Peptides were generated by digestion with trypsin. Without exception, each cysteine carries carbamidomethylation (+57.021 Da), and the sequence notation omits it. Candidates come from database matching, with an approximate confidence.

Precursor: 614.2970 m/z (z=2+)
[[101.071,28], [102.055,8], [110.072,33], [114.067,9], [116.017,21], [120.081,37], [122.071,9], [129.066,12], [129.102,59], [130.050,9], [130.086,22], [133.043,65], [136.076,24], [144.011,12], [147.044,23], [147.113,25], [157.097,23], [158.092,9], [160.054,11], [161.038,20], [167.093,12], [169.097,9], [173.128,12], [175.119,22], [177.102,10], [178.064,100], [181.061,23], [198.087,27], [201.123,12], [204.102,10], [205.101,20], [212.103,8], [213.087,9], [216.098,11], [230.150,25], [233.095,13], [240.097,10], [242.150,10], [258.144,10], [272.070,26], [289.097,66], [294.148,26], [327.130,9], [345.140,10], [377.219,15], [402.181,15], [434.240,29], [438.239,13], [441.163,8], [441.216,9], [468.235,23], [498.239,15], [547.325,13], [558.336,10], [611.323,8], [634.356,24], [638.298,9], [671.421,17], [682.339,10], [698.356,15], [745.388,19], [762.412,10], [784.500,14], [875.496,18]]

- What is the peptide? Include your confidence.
  CQLQSLGFM[Oxidation]K - very high

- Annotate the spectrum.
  {"289.10": "b2", "133.04": "a1", "129.10": "y1-H2O", "120.08": "immonium F", "434.24": "y4-CH4SO", "101.07": "immonium Q", "294.15": "y2", "272.07": "b2-NH3", "147.11": "y1", "230.15": "y2-CH4SO", "634.36": "y6-CH4SO", "130.09": "y1-NH3", "875.50": "y8-CH4SO", "402.18": "b3", "698.36": "y6", "498.24": "y4", "377.22": "y3-CH4SO", "547.33": "y5-CH4SO", "258.14": "internal-SLG", "762.41": "y7-CH4SO", "441.22": "y3", "611.32": "y5"}